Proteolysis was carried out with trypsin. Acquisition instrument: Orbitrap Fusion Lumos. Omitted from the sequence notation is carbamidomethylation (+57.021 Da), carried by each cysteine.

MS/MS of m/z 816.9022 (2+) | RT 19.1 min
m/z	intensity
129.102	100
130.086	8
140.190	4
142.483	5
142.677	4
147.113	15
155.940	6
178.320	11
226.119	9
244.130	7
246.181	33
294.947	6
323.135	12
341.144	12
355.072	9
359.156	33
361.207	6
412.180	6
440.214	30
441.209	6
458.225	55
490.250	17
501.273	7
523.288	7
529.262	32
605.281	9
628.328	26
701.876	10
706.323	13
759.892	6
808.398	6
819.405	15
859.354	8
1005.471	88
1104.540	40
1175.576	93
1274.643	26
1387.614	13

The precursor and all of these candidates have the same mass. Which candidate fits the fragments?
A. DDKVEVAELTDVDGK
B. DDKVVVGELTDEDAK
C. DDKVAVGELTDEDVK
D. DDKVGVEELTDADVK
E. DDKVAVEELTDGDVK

Candidate C, DDKVAVGELTDEDVK. Matched ions (b and y): 6 for A, 6 for B, 17 for C, 9 for D and 13 for E.

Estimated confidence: confident
Peak assignments: 129.102 (y1-H2O), 130.086 (y1-NH3), 147.113 (y1), 244.130 (internal DK), 246.181 (y2), 341.144 (b3-H2O), 359.156 (b3), 361.207 (y3), 440.214 (b4-H2O), 458.225 (b4), 490.250 (y4), 529.262 (b5), 605.281 (y5), 628.328 (b6), 701.876 (y13++), 706.323 (y6), 819.405 (y7), 1005.471 (y9), 1104.540 (y10), 1175.576 (y11), 1274.643 (y12), 1387.614 (b13)